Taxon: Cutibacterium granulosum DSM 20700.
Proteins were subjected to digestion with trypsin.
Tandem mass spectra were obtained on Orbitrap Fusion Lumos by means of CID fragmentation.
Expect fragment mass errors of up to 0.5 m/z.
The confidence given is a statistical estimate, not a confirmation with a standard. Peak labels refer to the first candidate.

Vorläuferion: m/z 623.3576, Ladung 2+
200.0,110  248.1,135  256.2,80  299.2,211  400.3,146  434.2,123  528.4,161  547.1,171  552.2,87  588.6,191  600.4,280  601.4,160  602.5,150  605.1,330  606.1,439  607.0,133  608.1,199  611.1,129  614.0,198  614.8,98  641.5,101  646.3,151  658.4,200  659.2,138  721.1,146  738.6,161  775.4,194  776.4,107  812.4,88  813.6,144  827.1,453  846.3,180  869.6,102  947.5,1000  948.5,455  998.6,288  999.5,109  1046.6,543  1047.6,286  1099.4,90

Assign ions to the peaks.
200.0,b2
248.1,y2
299.2,b3
400.3,b4
434.2,y4
600.4,b6
646.3,y6
775.4,y7
776.4,y7 isotope
812.4,b8
846.3,y8
869.6,b9
947.5,y9
948.5,y9 isotope
998.6,b10
999.5,b10 isotope
1046.6,y10
1047.6,y10 isotope

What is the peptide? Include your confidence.
1. AKVTAEVLGETK (confidence 99%)

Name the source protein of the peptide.
Large ribosomal subunit protein bL21 (rplU, A0A9X5LTM2), residues 56 to 67 (other genes whose proteins hold it: 1).

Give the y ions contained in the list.
y2, y4, y6, y7, y8, y9 and y10.

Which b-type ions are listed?
b2, b3, b4, b6, b8, b9 and b10.

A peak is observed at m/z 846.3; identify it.
m/z 846.3, ion y8, the last 8 residues (AEVLGETK), charge 1+.